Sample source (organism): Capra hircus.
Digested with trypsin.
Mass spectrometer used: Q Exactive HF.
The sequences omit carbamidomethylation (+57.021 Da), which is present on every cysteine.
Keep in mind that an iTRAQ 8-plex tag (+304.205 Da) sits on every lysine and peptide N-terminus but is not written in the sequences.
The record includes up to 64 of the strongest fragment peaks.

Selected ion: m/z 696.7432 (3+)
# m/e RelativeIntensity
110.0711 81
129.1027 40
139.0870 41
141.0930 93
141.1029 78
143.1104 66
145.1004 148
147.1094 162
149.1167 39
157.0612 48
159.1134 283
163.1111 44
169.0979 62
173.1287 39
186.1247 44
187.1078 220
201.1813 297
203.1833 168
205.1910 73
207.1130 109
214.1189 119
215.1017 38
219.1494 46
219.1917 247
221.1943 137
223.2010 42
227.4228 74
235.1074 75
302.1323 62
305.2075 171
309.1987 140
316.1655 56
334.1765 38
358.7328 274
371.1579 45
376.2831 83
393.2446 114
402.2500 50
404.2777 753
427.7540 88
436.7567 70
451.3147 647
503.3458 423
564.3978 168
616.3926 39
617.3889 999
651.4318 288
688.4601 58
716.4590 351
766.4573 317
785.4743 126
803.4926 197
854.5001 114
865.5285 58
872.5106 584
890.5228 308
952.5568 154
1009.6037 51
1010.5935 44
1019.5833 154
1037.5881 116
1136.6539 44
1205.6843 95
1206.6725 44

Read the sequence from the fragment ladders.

Neutral precursor mass: 2087.208 Da, from m/z 696.7432 at charge 3+.

Take water plus a proton (19.018) as the start and read the y series from the C-terminus:
y1 451.3147: +432.2969 = K(+304.21)
y2 564.3978: +113.0831 = L/I
y3 651.4318: +87.0340 = S
y4 766.4573: +115.0255 = maybe D
y5 865.5285: +99.0712 = V
y6 952.5568: +87.0283 = S
Beyond the last y ion, up to the whole peptide (MH+): 1135.66 = a gap, left open

We read the b series from the N-terminus, starting from a proton (1.007):
b1 404.2777: +403.2704 = V with the terminal +304.21
b2 503.3458: +99.0681 = V
b3 617.3889: +114.0431 = N
b4 716.4590: +99.0701 = V
b5 803.4926: +87.0336 = S
b6 890.5228: +87.0302 = S
b7 1037.5881: +147.0653 = F
b8 1136.6539: +99.0658 = V

Putting the steps together: VVNVSSFVSV<115.0255>SLK. This is not a full sequence. Leu and Ile weigh the same, so both are written L.

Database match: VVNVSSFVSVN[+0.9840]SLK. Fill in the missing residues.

N[+0.9840] accounts for the 115.0255 gap (calc. 115.027).
Calculated mass 2087.209 Da; observed 2087.208 Da.

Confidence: 99%
Fragment matches:
  159.1134 internal-VS-CO
  169.0979 internal-VS-H2O
  186.1247 internal-VN-CO
  187.1078 internal-VS
  207.1130 internal-SF-CO
  214.1189 internal-VN
  215.1017 internal-VN[+0.9840]
  235.1074 internal-SF
  302.1323 internal-SVN[+0.9840]
  316.1655 internal-SFV-H2O
  334.1765 internal-SFV
  376.2831 a(1)
  404.2777 b(1)
  451.3147 y(1)
  503.3458 b(2)
  564.3978 y(2)
  617.3889 b(3)
  651.4318 y(3)
  688.4601 a(4)
  716.4590 b(4)
  766.4573 y(4)
  785.4743 b(5)-H2O
  803.4926 b(5)
  865.5285 y(5)
  872.5106 b(6)-H2O
  890.5228 b(6)
  952.5568 y(6)
  1019.5833 b(7)-H2O
  1037.5881 b(7)
  1136.6539 b(8)
  1205.6843 b(9)-H2O
  1206.6725 b(9)-NH3